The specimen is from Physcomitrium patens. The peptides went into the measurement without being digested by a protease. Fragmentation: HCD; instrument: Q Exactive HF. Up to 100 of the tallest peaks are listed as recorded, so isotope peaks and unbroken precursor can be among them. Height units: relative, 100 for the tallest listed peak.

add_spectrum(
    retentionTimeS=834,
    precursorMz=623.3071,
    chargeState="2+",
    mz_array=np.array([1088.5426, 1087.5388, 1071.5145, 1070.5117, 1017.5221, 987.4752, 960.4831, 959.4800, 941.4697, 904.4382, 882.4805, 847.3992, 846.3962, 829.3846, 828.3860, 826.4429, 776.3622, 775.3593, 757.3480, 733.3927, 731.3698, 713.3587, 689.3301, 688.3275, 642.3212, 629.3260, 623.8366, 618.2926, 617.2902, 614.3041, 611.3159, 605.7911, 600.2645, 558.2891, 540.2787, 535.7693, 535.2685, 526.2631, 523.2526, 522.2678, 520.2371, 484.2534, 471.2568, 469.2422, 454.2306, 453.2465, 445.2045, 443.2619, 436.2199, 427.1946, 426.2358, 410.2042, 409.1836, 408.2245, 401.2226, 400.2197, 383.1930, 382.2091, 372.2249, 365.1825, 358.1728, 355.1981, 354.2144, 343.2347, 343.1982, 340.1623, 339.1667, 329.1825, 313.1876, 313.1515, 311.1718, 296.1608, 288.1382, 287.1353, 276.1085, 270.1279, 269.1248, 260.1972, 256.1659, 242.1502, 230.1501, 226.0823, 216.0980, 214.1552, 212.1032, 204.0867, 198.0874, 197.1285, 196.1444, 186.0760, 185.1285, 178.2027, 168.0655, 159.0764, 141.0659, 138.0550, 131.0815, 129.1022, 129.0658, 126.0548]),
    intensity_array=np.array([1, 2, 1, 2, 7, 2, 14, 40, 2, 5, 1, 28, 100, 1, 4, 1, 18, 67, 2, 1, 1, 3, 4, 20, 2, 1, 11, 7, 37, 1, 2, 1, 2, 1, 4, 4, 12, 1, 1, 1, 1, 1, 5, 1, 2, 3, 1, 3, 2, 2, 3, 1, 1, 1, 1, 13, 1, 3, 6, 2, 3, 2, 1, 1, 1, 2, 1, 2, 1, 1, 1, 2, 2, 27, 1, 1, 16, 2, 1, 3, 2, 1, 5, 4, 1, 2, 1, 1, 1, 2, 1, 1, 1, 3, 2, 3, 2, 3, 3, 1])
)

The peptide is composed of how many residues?
12 amino acid residues.

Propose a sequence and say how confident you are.
ASQIASAPRTED, confident

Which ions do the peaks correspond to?
a2+: 131.0815
b2-H2O+: 141.0659
b2+: 159.0764
IA internal: 185.1285
SQ-H2O internal: 198.0874
QI-CO internal: 214.1552
SQ internal: 216.0980
QI internal: 242.1502
b3-H2O+: 269.1248
b3-H2O+ isotope: 270.1279
b3+: 287.1353
b3+ isotope: 288.1382
SQI-H2O internal: 311.1718
QIA internal: 313.1876
SQI internal: 329.1825
IASA internal: 343.1982
a4+: 372.2249
b4-H2O+: 382.2091
b4-NH3+: 383.1930
b4+: 400.2197
b4+ isotope: 401.2226
a5+: 443.2619
b5-H2O+: 453.2465
b5-NH3+: 454.2306
b5+: 471.2568
PRTE internal: 484.2534
y4+: 520.2371
y10-H2O++: 535.2685
y10-H2O++ isotope: 535.7693
b6-H2O+: 540.2787
b6+: 558.2891
y5-NH3+: 600.2645
b7-H2O+: 611.3159
p-H2O++: 614.3041
y5+: 617.2902
y5+ isotope: 618.2926
b7+: 629.3260
y6+: 688.3275
y6+ isotope: 689.3301
y7-H2O+: 757.3480
y7+: 775.3593
y7+ isotope: 776.3622
y8-H2O+: 828.3860
y8-H2O+ isotope: 829.3846
y8+: 846.3962
y8+ isotope: 847.3992
b9+: 882.4805
y9-H2O+: 941.4697
y9+: 959.4800
y9+ isotope: 960.4831
y10-NH3+: 1070.5117
y10-NH3+ isotope: 1071.5145
y10+: 1087.5388
y10+ isotope: 1088.5426

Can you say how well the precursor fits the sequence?
theoretical_mz=623.3071; error=0.0 ppm.